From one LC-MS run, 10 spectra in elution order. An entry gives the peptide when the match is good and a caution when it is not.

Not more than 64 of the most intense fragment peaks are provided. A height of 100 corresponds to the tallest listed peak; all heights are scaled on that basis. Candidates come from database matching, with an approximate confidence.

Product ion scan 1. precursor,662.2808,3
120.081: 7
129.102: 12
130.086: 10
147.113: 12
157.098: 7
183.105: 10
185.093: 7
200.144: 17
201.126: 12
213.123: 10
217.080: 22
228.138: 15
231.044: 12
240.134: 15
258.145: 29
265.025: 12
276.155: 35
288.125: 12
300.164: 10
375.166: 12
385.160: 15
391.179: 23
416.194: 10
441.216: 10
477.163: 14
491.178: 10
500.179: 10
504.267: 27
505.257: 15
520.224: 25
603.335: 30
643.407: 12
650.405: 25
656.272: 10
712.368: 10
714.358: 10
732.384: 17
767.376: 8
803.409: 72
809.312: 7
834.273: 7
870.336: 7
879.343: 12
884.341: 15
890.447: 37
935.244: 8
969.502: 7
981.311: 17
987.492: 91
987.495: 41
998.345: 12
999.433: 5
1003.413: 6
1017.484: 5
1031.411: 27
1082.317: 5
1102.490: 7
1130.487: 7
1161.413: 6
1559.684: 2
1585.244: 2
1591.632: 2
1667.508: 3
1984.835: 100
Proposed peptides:
1. NLM[Oxidation]C[Glutathione]TNPSAEVIDEK (confidence 0.85)
Mods: oxidation on M3 and glutathionylation on C4 | Matched intensity: 53% | Residues whose order the peaks leave open: N1-L2, C4-N6
Assigned peaks: 129.10: y(1)-H2O, 130.09: y(1)-NH3, 147.11: y(1), 157.10: int. PS-CO, 185.09: int. PS, 228.14: b(2), 258.15: y(2)-H2O, 276.16: y(2), 375.17: b(3), 391.18: y(3), 504.27: y(4), 603.34: y(5), 656.27: prec-H2O+++, 714.36: y(6)-H2O, 732.38: y(6), 803.41: y(7), 870.34: y(13)-H2O++, 879.34: y(13)++, 890.45: y(8), 969.50: y(9)-H2O, 981.31: b(6)-NH3, 987.50: y(9), 998.35: b(6), 1984.84: prec

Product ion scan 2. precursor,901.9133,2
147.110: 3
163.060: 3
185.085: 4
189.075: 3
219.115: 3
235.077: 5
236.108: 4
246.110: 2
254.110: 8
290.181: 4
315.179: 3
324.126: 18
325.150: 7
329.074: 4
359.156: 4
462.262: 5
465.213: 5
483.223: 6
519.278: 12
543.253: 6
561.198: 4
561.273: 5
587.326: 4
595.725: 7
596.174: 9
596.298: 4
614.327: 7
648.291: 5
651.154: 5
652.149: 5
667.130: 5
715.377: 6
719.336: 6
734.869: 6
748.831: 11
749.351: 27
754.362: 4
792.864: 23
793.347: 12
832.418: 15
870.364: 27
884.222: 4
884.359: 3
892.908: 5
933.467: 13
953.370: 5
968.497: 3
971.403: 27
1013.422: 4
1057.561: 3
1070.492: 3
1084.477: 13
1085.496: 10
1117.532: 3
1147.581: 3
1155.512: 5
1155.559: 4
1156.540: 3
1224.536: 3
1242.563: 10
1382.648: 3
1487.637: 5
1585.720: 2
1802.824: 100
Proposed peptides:
1. AFPSSASAITPSS[Phospho]PTSSK (confidence 0.80)
2. AFPSSASAITPS[Phospho]SPTSSK (confidence 0.15)
Localization is not certain.
Assigned peaks, taking the likeliest candidate: 219.12: b(2), 246.11: int. SSA, 519.28: y(5), 543.25: b(6)-H2O, 561.27: b(6), 648.29: b(7), 719.34: b(8), 792.86: y(16)++, 832.42: b(9), 870.36: y(8), 892.91: prec-H2O++, 933.47: b(10), 971.40: y(9), 1057.56: y(11)-H3PO4, 1084.48: y(10), 1117.53: b(12), 1155.51: y(11), 1224.54: y(12)-H2O, 1242.56: y(12), 1487.64: y(15), 1802.82: prec

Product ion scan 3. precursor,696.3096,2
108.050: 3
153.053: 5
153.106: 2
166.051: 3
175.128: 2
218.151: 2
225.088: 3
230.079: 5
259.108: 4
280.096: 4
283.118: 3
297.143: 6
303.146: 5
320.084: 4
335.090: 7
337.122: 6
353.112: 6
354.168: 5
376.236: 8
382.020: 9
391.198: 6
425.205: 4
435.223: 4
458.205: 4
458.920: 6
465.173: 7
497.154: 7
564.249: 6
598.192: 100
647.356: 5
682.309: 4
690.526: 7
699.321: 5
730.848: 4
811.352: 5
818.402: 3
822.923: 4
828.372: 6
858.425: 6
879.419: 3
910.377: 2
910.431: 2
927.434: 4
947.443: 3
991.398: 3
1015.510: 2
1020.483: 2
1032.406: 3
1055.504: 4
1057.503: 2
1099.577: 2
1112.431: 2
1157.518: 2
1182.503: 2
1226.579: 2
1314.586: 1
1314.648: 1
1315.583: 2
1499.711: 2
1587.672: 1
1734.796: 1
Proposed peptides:
1. DGGLENLEVQGNM[Oxidation] (confidence 0.99)
Mods: oxidation on M13 | Matched intensity: 19% | Peptide ends: one end was not made by the enzyme | Residues whose order the peaks leave open: D1-G3, L4-L7
Assigned peaks: 166.05: y(1), 230.08: b(3), 280.10: y(2), 337.12: y(3), 465.17: y(4), 564.25: y(5), 682.31: b(7)-NH3, 699.32: b(7), 811.35: b(8)-NH3, 828.37: b(8), 910.43: b(9)-NH3, 927.43: b(9), 1055.50: b(10), 1226.58: b(12)

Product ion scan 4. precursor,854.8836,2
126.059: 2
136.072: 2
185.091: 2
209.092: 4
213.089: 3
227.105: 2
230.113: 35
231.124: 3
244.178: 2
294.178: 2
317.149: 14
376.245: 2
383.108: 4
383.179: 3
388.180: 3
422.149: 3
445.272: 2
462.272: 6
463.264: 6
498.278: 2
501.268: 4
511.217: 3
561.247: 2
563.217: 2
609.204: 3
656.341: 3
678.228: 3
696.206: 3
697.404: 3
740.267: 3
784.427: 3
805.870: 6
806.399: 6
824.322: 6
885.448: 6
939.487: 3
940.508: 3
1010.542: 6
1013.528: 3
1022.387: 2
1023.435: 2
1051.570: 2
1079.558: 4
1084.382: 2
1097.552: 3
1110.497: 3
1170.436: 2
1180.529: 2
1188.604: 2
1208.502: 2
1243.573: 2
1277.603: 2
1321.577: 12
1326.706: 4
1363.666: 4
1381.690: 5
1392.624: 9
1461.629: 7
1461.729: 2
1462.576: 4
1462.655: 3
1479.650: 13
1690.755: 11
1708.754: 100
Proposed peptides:
1. SQS[Phospho]PESKPTWLASPN (confidence 0.50)
2. SQSPES[Phospho]KPTWLASPN (confidence 0.35)
3. S[Phospho]QSPESKPTWLASPN (confidence 0.15)
Localization is not certain.
Assigned peaks, taking the likeliest candidate: 213.09: y(2)-NH3, 230.11: y(2), 317.15: y(3), 388.18: y(4), 498.28: y(9)-H2O++, 501.27: y(5), 511.22: b(5)-H3PO4, 656.34: int. PTWLAS, 824.32: b(7), 885.45: y(8), 1013.53: y(9), 1208.50: b(10), 1321.58: b(11), 1381.69: b(13)-H3PO4, 1392.62: b(12), 1461.63: b(13)-H2O, 1479.65: b(13), 1708.75: prec

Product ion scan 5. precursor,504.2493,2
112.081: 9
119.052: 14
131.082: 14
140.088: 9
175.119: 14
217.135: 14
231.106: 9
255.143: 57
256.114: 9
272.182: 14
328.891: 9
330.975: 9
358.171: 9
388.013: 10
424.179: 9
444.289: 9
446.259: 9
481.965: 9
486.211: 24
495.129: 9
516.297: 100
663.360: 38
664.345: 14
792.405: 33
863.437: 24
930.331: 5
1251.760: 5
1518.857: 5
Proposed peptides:
1. GSAEFPFPR (confidence 0.99)
Mods: none | Matched intensity: 54% | Peptide ends: one end was not made by the enzyme | Residues whose order the peaks leave open: G1-S2, P6-P8
Assigned peaks: 175.12: y(1), 255.14: y(2)-NH3, 516.30: y(4), 663.36: y(5), 792.41: y(6), 863.44: y(7)

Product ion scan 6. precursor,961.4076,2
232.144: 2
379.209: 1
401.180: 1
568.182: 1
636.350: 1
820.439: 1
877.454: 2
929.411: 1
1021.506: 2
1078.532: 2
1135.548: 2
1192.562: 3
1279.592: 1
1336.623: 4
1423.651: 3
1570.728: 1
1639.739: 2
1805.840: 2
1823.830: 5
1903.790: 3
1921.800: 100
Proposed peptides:
1. PSS[Phospho]FSGSGGGGSGPSGSLFGR (confidence 0.65)
2. PS[Phospho]SFSGSGGGGSGPSGSLFGR (confidence 0.35)
Localization is not certain.
Assigned peaks, taking the likeliest candidate: 232.14: y(2), 379.21: y(3), 401.18: b(4)-H3PO4, 568.18: b(5)-H2O, 636.35: y(6), 820.44: y(8), 877.45: y(9), 1021.51: y(11), 1078.53: y(12), 1135.55: y(13), 1192.56: y(14), 1279.59: y(15), 1336.62: y(16), 1423.65: y(17), 1570.73: y(18), 1639.74: y(19)-H3PO4, 1921.80: prec

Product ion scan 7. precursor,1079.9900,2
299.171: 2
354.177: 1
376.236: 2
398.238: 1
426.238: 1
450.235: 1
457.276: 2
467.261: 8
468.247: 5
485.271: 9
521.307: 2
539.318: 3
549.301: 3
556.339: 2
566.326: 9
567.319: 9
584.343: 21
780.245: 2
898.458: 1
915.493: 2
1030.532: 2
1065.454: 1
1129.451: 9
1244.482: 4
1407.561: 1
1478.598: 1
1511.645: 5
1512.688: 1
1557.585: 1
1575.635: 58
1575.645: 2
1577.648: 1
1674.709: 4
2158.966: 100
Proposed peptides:
1. SVANLVPAYDPSM[Oxidation]ENGPHGTS (confidence 0.85)
Mods: oxidation on M13 | Matched intensity: 92% | Peptide ends: one end was not made by the enzyme | Residues whose order the peaks leave open: S1-L5, P11-S21
Assigned peaks: 299.17: int. ANL, 354.18: b(4)-H2O, 398.24: int. VANL, 457.28: a(5), 467.26: b(5)-H2O, 468.25: b(5)-NH3, 485.27: b(5), 566.33: b(6)-H2O, 567.32: b(6)-NH3, 584.34: b(6), 898.46: b(9)-NH3, 915.49: b(9), 1030.53: b(10), 1065.45: y(11)-CH4SO, 1129.45: y(11), 1244.48: y(12), 1407.56: y(13), 1478.60: y(14), 1511.65: y(15)-CH4SO, 1575.64: y(15), 1674.71: y(16), 2158.97: prec

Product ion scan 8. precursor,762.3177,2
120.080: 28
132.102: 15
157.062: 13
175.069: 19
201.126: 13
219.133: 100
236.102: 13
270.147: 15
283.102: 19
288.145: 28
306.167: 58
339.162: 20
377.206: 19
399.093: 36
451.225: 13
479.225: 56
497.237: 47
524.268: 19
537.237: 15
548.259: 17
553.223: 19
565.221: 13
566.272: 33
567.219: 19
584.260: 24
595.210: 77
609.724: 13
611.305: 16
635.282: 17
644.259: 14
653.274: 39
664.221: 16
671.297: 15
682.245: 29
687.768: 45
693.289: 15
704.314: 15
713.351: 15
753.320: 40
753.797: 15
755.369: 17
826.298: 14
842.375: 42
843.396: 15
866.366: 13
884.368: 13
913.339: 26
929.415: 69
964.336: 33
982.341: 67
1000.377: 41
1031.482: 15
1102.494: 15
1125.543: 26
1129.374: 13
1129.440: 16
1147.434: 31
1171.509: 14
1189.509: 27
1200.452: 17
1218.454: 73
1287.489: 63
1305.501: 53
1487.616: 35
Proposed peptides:
1. SGSS[Phospho]PVSSGSSFASSL (confidence 0.80)
2. S[Phospho]GSSPVSSGSSFASSL (confidence 0.10)
3. SGS[Phospho]SPVSSGSSFASSL (confidence 0.10)
Localization is not certain.
Assigned peaks, taking the likeliest candidate: 120.08: immonium F, 132.10: y(1), 201.13: y(2)-H2O, 219.13: y(2), 306.17: y(3), 377.21: y(4), 399.09: b(4), 497.24: b(6)-H3PO4, 524.27: y(5), 567.22: a(6), 584.26: b(7)-H3PO4, 595.21: b(6), 611.31: y(6), 664.22: b(7)-H2O, 671.30: b(8)-H3PO4, 682.25: b(7), 753.32: prec-H2O++, 753.80: prec-NH3++, 755.37: y(8), 826.30: b(9), 842.38: y(9), 913.34: b(10), 929.42: y(10), 982.34: b(11)-H2O, 1000.38: b(11), 1125.54: y(12), 1129.44: b(12)-H2O, 1147.43: b(12), 1200.45: b(13)-H2O, 1218.45: b(13), 1287.49: b(14)-H2O, 1305.50: b(14)

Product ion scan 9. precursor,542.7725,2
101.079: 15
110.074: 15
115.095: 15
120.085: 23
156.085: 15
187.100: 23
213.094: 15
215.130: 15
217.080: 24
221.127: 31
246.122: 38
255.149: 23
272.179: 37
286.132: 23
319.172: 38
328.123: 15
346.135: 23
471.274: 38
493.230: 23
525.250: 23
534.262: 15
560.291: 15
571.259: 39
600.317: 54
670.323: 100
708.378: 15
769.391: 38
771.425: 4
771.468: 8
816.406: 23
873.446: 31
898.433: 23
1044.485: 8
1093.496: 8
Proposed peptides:
1. VSEVVHDSGR (confidence 0.99)
Mods: none | Matched intensity: 37% | Peptide ends: one end was not made by the enzyme | Residues whose order the peaks leave open: H6-D7, S8-R10
Assigned peaks: 110.07: immonium H, 286.13: y(5)++, 319.17: y(3), 493.23: y(9)++, 534.26: prec-NH3++, 571.26: y(5), 670.32: y(6), 769.39: y(7), 898.43: y(8)

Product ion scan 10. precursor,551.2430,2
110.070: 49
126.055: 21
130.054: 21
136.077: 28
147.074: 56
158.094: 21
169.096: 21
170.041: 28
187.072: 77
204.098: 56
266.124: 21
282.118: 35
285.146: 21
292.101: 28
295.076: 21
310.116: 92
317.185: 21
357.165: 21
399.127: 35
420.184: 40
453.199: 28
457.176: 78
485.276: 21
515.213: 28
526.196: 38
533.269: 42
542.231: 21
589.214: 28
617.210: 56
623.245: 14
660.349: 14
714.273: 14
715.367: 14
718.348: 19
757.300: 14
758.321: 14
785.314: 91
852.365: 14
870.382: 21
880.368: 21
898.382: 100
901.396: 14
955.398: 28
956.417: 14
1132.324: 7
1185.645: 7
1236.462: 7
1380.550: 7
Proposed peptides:
1. DGHFC[Carbamidomethyl]PAIGQ (confidence 0.99)
Mods: carbamidomethylation on C5 | Matched intensity: 58% | Peptide ends: one end was not made by the enzyme | Residues whose order the peaks leave open: D1-H3
Assigned peaks: 110.07: immonium H, 147.07: y(1), 169.10: int. PA, 187.07: y(2)-NH3, 204.10: y(2), 282.12: a(3), 292.10: b(3)-H2O, 310.12: b(3), 317.19: y(3), 457.18: b(4), 485.28: y(5), 542.23: prec-H2O++, 617.21: b(5), 714.27: b(6), 785.31: b(7), 880.37: b(8)-H2O, 898.38: b(8), 955.40: b(9)

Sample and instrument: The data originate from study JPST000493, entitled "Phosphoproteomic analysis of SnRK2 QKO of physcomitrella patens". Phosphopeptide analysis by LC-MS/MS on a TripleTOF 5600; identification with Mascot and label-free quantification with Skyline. Experimental condition: organism: Physcomitrella patens. The digest was prepared with trypsin. Acquisition was done on TripleTOF 5600.